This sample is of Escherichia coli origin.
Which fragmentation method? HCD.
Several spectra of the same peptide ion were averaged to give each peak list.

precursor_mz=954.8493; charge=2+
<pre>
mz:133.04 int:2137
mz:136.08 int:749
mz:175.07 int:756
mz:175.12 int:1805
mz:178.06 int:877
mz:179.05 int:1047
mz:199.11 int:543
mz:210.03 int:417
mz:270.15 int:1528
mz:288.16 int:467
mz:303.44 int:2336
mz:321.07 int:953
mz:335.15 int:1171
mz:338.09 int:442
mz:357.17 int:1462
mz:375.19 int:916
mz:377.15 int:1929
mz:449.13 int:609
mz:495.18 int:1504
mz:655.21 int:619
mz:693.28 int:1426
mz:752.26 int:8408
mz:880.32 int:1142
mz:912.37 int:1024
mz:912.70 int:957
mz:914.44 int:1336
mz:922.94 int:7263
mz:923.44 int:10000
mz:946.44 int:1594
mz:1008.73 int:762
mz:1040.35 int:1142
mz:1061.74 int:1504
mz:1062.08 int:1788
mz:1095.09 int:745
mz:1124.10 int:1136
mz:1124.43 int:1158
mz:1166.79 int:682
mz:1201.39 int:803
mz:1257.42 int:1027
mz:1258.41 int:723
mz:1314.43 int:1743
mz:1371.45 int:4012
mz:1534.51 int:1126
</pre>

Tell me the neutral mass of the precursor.
1907.684 Da. Working: subtract the proton mass 1.00728 from the m/z, then multiply by 2.

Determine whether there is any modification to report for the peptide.
Yes. Modification(s): carbamidomethylation on C9, carbamidomethylation on C10, carbamidomethylation on C13, carbamidomethylation on C14 and carbamidomethylation on C15.

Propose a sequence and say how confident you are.
1. SSLSYGGGC[Carbamidomethyl]C[Carbamidomethyl]QPC[Carbamidomethyl]C[Carbamidomethyl]C[Carbamidomethyl]R (0.99)

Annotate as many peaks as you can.
- C(cam) immonium, 133.04
- Y immonium, 136.08
- b2, 175.07
- y1, 175.12
- b3-H2O, 270.15
- b3, 288.16
- internal C[Carbamidomethyl]C[Carbamidomethyl], 321.07
- y2, 335.15
- b4-H2O, 357.17
- b4, 375.19
- internal C[Carbamidomethyl]C[Carbamidomethyl]Q, 449.13
- y3, 495.18
- y4, 655.21
- y5, 752.26
- y6, 880.32
- y7, 1040.35
- y10, 1314.43
- y11, 1371.45
- y12, 1534.51

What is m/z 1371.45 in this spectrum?
The ion y11 accounts for m/z 1371.45: the last 11 residues (GGGCCQPCCCR), charge 1+.

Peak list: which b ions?
b2, b3 and b4.

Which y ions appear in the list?
y1, y2, y3, y4, y5, y6, y7, y10, y11 and y12.